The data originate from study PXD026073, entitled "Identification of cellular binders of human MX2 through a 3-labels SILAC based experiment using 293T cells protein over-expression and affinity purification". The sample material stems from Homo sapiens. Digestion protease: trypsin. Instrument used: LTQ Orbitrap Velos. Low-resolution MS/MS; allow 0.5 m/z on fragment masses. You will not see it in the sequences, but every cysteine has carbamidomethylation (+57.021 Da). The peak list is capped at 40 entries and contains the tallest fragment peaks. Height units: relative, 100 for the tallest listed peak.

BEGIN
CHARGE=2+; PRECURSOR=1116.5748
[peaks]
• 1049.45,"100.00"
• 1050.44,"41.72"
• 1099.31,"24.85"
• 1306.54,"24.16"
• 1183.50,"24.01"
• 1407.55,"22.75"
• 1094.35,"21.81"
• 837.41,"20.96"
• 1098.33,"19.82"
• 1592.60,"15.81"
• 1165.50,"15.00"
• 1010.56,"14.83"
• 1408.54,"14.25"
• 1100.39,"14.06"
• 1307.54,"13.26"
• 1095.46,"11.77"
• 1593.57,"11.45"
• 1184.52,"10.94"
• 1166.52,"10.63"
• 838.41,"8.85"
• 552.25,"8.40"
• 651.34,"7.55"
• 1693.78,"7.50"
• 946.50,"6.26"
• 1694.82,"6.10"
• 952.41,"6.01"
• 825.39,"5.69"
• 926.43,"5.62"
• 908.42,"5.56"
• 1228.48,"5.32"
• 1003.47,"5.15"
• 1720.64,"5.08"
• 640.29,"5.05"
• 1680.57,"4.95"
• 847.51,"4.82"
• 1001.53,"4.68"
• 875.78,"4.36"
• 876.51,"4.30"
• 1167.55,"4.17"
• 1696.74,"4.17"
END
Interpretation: LVEGLQGQTWAPDWVEELR(+6.02), firm
PTMs: a heavy SILAC label on R19
Elemental formula: C95[13C]6H152N26O31
Theoretical neutral mass: 2231.1318 Da
Precursor error: +1.4 ppm
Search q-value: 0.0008
Source protein: 2-hydroxyacyl-CoA lyase 2 (ILVBL, A1L0T0)
Position in protein: 405-423
Taxon: Homo sapiens
Fragment matches:
1049.45	y_8
1050.44	y_8 isotope
1306.54	y_10
1183.50	b_11
1407.55	y_11
1094.35	b_10-18
837.41	y_6
1592.60	y_13
1165.50	b_11-18
1010.56	y_17(2+)
1408.54	y_11 isotope
1307.54	y_10 isotope
1593.57	y_13 isotope
1184.52	b_11 isotope
838.41	y_6 isotope
552.25	y_4
651.34	y_5
952.41	y_7
825.39	b_8
926.43	b_9
908.42	b_9-18
1720.64	y_14
640.29	b_6
1001.53	y_17-18(2+)